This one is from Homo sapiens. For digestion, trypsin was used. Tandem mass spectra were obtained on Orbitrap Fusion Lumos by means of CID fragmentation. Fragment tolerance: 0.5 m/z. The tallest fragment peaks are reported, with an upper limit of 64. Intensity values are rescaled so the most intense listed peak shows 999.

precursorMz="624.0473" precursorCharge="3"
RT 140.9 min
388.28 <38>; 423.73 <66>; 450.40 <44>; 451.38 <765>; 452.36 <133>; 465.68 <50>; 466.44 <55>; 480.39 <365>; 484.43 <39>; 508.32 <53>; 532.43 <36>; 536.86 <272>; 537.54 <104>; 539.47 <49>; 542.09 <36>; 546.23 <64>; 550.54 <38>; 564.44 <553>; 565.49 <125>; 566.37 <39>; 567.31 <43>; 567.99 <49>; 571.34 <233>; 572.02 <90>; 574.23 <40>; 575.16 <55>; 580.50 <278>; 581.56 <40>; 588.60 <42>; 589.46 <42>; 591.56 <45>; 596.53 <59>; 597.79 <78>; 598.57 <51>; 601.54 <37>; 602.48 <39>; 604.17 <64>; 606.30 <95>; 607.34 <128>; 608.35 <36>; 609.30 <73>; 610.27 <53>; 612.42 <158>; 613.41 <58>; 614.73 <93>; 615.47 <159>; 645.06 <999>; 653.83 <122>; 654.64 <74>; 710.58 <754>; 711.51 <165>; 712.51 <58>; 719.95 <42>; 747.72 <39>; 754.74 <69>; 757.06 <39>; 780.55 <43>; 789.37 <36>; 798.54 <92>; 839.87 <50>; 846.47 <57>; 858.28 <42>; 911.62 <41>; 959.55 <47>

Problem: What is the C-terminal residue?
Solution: K, lysine.

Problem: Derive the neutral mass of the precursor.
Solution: 1869.120 Da. Working: subtract the proton mass 1.00728 from the m/z, then multiply by 3.

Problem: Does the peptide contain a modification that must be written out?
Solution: Yes, the peptide carries a TMTpro tag on the N-terminus and a TMTpro tag on K11.

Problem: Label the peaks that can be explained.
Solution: y1 (451.38) | y2 (564.44) | y4 (798.54) | y5 (911.62) | b5 (846.47) | b6 (959.55) | b6²⁺ (480.39) | b7²⁺ (536.86) | b8²⁺ (580.50) | b9²⁺ (653.83) | b10²⁺ (710.58) | b8-H2O²⁺ (571.34) | b9-H2O²⁺ (645.06) | y1+i (452.36) | y2+i (565.49)

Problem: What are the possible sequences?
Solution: (tmtpro)-DIAQNILSFLK(tmtpro) (99%)

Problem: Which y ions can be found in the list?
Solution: y1, y2, y4 and y5.